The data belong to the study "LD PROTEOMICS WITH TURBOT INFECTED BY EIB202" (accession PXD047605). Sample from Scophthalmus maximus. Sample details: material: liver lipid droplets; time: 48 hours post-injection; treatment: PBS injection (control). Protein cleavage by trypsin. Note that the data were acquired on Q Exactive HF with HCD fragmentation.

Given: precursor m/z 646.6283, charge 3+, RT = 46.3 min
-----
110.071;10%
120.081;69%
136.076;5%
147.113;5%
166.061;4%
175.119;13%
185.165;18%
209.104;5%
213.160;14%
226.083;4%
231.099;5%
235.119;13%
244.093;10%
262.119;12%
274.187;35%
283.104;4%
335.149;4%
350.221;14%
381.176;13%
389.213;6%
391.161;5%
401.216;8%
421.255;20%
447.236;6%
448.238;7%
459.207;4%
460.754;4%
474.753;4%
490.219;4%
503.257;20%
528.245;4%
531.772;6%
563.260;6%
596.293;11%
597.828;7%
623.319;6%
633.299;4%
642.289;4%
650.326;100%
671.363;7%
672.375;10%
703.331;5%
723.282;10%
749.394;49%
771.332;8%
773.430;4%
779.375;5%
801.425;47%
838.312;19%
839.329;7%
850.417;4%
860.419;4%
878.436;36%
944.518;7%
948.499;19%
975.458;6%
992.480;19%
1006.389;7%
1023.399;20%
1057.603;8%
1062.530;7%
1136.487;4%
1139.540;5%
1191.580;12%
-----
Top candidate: IVTEVEMLGQDC(+57.02)DLC(+57.02)R (99%)
Mods: carbamidomethylation on C12 and carbamidomethylation on C15
Calculated mass: 1936.8693 Da
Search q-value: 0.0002
Stretches of unproven order: I1-V2, T3-E6, G9-Q10
Fragment annotation: 1023.399: y8, 838.312: y6, 185.165: a2, 213.160: b2, 175.119: y1, 723.282: y5, 671.363: b6, 448.238: y3, 1006.389: y8-NH3, 563.260: y4, 335.149: y2, 1136.487: y9